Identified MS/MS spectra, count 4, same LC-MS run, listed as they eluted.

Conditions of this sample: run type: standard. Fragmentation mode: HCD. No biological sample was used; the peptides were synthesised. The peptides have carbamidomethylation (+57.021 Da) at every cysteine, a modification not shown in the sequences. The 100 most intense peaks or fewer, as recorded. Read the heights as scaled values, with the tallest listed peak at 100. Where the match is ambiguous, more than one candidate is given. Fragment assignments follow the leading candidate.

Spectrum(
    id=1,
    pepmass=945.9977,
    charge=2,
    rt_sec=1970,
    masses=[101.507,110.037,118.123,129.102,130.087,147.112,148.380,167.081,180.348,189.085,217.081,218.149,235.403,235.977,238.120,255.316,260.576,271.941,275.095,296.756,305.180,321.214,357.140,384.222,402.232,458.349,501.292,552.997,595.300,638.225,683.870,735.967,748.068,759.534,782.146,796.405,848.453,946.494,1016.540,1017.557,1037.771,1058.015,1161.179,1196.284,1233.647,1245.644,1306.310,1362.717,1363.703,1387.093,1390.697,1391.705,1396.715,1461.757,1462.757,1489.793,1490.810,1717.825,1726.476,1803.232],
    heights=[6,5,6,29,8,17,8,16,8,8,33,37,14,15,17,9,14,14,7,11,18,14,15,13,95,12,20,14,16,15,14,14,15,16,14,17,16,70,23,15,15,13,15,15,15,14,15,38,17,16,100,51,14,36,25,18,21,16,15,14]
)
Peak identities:
* 129.10 = y1-H2O
* 130.09 = y1-NH3
* 147.11 = y1
* 189.09 = a2
* 217.08 = b2
* 218.15 = y2
* 305.18 = y3
* 357.14 = b4-H2O
* 384.22 = y4-H2O
* 402.23 = y4
* 501.29 = y5
* 796.41 = b8
* 1390.70 = b14
* 1391.71 = b14 M+1
* 1461.76 = a15
* 1462.76 = a15 M+1
* 1489.79 = b15
Peptide: SEASPAPRPPASLEVPSAK (very likely, 90%)

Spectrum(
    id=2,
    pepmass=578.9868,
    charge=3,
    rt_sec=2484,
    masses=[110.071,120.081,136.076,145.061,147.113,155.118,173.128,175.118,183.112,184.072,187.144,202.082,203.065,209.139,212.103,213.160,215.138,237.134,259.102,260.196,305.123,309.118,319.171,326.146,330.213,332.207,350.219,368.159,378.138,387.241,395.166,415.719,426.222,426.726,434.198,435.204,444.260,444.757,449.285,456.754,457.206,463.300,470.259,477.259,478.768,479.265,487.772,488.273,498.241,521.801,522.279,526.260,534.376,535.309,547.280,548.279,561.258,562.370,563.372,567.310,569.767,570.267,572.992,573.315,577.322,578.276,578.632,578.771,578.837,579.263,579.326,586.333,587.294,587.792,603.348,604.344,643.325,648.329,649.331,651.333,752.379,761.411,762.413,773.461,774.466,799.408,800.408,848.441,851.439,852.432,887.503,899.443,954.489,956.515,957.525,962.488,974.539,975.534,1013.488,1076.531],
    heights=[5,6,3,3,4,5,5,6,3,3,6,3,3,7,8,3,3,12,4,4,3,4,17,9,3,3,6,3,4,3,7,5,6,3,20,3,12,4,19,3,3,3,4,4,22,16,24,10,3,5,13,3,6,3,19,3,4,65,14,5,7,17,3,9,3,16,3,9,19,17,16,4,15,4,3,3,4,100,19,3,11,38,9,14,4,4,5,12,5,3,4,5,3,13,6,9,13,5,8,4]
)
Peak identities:
* 110.07 = imm H
* 145.06 = internal-GS
* 175.12 = y1
* 184.07 = internal-NS-H2O
* 187.14 = internal-IT-CO
* 202.08 = internal-NS
* 209.14 = a2
* 212.10 = internal-PN
* 213.16 = internal-VL
* 215.14 = internal-IT
* 237.13 = b2
* 319.17 = y3
* 326.15 = internal-PNN
* 330.21 = b6²⁺
* 332.21 = b3-H2O
* 350.22 = b3
* 387.24 = b7²⁺
* 415.72 = y8-H2O²⁺
* 434.20 = y4
* 435.20 = y4 M+1
* 444.26 = b8²⁺
* 449.29 = b4
* 478.77 = b9-H2O²⁺
* 479.27 = b9-H2O²⁺ M+1
* 487.77 = b9²⁺
* 488.27 = b9²⁺ M+1
* 526.26 = internal-PNNSI
* 534.38 = a5
* 535.31 = b10-H2O²⁺
* 547.28 = y5
* 548.28 = y5 M+1
* 562.37 = b5
* 563.37 = b5 M+1
* 573.32 = precursor-NH3³⁺
* 586.33 = b11-NH3²⁺
* 587.29 = y11²⁺
* 587.79 = y11²⁺ M+1
* 648.33 = y6
* 649.33 = y6 M+1
* 761.41 = y7
* 762.41 = y7 M+1
* 773.46 = b7
* 774.47 = b7 M+1
* 848.44 = y8
* 887.50 = b8
* 956.52 = b9-H2O
* 957.53 = b9-H2O M+1
* 962.49 = y9
* 974.54 = b9
* 975.53 = b9 M+1
* 1076.53 = y10
Peptide: HVLVLPNNSITLDGSR (near certain, 99%)

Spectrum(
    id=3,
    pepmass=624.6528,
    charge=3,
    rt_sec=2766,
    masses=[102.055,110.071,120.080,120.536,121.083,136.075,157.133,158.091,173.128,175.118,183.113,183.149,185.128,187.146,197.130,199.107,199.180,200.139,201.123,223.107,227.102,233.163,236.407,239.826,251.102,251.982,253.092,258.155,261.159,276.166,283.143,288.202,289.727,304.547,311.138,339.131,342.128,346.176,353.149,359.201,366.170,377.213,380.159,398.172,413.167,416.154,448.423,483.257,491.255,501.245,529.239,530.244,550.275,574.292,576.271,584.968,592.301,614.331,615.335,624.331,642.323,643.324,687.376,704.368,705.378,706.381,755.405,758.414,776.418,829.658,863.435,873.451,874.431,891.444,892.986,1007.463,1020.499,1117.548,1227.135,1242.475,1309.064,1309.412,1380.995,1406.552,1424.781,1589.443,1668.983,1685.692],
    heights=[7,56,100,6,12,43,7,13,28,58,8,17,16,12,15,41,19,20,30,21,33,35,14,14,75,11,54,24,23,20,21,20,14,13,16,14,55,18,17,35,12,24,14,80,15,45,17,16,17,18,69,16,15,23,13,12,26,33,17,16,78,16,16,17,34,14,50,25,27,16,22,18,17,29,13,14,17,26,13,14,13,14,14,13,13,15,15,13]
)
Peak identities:
* 102.06 = imm E
* 110.07 = imm H
* 136.08 = imm Y
* 157.13 = internal-AL-CO
* 158.09 = y1-NH3
* 175.12 = y1
* 185.13 = internal-AL
* 199.11 = internal-PE-CO
* 227.10 = internal-PE
* 253.09 = b2
* 258.16 = y2-H2O
* 276.17 = y2
* 342.13 = internal-PED
* 359.20 = y3-H2O
* 377.21 = y3
* 413.17 = internal-PEDA
* 416.15 = b3
* 491.26 = y4
* 501.25 = a4
* 529.24 = b4
* 530.24 = b4 M+1
* 550.28 = y10-H2O²⁺
* 574.29 = y5-H2O
* 592.30 = y5
* 614.33 = a5
* 615.34 = a5 M+1
* 642.32 = b5
* 643.32 = b5 M+1
* 687.38 = y6-H2O
* 705.38 = y6
* 706.38 = y6 M+1
* 755.41 = b6
* 758.41 = y7-H2O
* 776.42 = y7
* 874.43 = y8-NH3
* 891.44 = y8
* 1020.50 = y9
* 1117.55 = y10
Peptide: HDYILLPEDALTNTTR (near certain, 99%)

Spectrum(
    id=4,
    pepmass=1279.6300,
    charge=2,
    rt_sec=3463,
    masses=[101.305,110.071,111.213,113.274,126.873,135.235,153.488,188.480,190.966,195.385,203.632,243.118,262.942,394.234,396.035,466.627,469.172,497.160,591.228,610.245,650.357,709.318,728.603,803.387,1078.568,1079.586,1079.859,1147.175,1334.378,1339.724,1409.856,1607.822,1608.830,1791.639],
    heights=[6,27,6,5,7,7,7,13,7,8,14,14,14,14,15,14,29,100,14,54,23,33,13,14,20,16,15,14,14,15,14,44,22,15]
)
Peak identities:
* 110.07 = imm H
* 497.16 = b4
* 610.25 = b5
* 650.36 = y6
* 709.32 = b6
* 1078.57 = y10
* 1607.82 = y15
* 1608.83 = y15 M+1
Peptide: DDEHIVLEPGDLFPPFSPPPSPR (very likely, 90%)